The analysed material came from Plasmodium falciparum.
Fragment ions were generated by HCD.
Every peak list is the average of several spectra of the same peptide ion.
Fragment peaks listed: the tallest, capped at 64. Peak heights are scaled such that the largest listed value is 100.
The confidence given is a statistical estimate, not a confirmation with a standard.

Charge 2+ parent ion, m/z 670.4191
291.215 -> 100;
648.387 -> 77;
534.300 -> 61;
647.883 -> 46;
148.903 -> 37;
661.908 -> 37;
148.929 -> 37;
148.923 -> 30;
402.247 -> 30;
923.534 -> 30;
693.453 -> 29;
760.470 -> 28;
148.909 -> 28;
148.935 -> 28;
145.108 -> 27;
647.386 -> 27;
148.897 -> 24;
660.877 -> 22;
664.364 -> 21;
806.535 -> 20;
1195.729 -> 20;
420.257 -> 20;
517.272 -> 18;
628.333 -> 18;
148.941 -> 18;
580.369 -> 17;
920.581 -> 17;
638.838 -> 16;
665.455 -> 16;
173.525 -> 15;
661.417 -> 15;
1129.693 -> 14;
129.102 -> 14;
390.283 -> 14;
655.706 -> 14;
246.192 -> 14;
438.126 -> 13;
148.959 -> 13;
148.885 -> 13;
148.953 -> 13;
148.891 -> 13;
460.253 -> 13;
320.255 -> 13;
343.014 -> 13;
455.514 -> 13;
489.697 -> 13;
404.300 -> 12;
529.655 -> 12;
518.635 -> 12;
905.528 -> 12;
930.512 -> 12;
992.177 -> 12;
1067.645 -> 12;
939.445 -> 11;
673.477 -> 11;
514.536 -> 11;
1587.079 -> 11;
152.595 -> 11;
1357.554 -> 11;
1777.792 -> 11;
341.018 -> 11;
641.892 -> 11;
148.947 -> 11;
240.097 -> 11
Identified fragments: 145.108 tag ion, 291.215 y1+, 402.247 y2-H2O+, 420.257 y2+, 517.272 y3-NH3+, 534.300 y3+, 580.369 b2+, 647.386 y4+, 661.417 parent-H2O++, 661.908 parent-NH3++, 665.455 a3+, 693.453 b3+, 760.470 y5+, 806.535 b4+, 905.528 y6-H2O+, 920.581 b5+, 923.534 y6+
Peptide: [iTRAQ4plex]-K[iTRAQ4plex]YLINEK[iTRAQ4plex] [99%]
Modifications: an iTRAQ 4-plex tag on the N-terminus, an iTRAQ 4-plex tag on K1 and an iTRAQ 4-plex tag on K7 | Calculated mass: 1338.8237 Da | Protein: Serine-repeat antigen protein 5 (SERA5, Q9TY95) | Organism: Plasmodium falciparum | Order not fixed by the main ion series: none